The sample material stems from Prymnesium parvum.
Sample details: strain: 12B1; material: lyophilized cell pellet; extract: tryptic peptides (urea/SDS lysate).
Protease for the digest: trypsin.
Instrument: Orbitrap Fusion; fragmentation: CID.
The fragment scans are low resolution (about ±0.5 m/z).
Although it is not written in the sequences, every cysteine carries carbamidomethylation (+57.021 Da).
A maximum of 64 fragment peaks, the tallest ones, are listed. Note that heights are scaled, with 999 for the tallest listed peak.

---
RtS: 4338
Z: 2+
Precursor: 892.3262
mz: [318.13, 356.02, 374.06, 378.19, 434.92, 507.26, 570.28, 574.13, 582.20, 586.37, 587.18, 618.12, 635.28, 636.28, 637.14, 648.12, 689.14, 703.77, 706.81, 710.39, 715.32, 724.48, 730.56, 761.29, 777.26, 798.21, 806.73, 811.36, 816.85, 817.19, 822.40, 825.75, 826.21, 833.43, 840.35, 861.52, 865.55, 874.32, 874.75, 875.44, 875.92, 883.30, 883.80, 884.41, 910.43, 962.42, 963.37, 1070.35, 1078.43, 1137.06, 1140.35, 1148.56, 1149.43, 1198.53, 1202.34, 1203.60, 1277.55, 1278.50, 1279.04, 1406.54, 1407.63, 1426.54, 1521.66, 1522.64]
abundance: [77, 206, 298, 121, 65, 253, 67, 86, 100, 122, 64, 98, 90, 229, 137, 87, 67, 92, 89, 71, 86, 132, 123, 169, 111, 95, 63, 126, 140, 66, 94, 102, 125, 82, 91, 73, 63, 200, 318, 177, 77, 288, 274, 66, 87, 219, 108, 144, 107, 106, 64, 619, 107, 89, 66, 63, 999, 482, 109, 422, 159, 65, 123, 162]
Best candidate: [+27.9949]-YYNIHDQDAEEDED
Confidence in the match: probable, 85%
Other possibilities: something unlisted, outside chance, 15%
Modified residues: formylation on the N-terminus
Precursor error: -6.4 ppm
Matched intensity: 45%
Cleavages seen: 7 of 13
Taxon: Prymnesium parvum
Order taken from the database: Y1-Y2, N3-I4, H5-Q7, D8-A9, E13-D14
Fragment matches: {"378.19": "y3", "507.26": "y4", "636.28": "y5", "822.40": "y7", "1202.34": "y10", "715.32": "y12(2+)", "582.20": "b4", "962.42": "b7", "1148.56": "b9", "1277.55": "b10", "1406.54": "b11", "1521.66": "b12", "883.30": "parent-18(2+)", "963.37": "b7 M+1", "1149.43": "b9 M+1", "1278.50": "b10 M+1", "1407.63": "b11 M+1"}